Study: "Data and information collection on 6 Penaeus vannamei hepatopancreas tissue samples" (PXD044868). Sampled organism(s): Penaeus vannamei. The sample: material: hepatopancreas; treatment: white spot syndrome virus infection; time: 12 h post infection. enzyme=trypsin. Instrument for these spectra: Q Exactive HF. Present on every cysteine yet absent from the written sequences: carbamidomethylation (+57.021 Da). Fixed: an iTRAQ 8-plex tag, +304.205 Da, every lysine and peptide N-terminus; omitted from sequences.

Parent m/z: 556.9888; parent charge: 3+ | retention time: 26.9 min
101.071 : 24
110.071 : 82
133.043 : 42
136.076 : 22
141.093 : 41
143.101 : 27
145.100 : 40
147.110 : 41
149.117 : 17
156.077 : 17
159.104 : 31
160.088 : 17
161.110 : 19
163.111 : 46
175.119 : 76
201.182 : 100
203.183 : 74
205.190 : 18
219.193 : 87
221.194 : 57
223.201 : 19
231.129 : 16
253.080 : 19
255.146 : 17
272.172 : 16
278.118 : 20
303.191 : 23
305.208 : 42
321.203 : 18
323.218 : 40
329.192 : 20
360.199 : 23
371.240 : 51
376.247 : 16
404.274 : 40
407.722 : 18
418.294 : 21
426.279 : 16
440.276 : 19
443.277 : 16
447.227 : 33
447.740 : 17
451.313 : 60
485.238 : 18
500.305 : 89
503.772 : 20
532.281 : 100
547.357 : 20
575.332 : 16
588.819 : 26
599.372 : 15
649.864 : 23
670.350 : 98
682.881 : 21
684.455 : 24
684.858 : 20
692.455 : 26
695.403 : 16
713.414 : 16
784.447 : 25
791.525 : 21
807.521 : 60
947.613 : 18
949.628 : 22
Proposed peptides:
1) FKDPSDVPR (95%)
Mods: only the fixed ones | Theoretical neutral mass: 1667.9456 Da | Matched intensity: 17% | Backbone bonds with an ion: 4 of 8 | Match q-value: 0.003 | Order not shown by the fragments: F1-D3, P4-D6
Assigned peaks: y1 175.119 | y2 272.172 | y3 371.240 | y6 670.350 | b3++ 500.305 | b6++ 649.864 | y2-NH3 255.146